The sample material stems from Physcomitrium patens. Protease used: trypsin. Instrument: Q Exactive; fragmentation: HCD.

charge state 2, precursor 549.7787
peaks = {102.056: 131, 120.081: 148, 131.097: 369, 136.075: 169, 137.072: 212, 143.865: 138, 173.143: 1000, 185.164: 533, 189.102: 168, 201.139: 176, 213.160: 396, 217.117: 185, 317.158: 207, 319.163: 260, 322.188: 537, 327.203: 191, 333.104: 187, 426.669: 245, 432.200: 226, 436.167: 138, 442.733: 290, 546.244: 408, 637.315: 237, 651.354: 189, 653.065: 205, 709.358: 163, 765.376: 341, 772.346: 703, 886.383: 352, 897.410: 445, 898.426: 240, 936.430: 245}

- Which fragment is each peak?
  102.056 -> imm(E) | 185.164 -> a2 | 213.160 -> b2 | 327.203 -> b3 | 432.200 -> y3 | 546.244 -> y4 | 772.346 -> y6 | 886.383 -> y7

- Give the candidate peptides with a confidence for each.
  {"VLNPENPC(cam)R": "probable, 90%"}

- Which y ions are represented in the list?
  y3, y4, y6 and y7.

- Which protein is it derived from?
  Clathrin heavy chain (LOC112286521, A9T0L4), residues 973 to 981.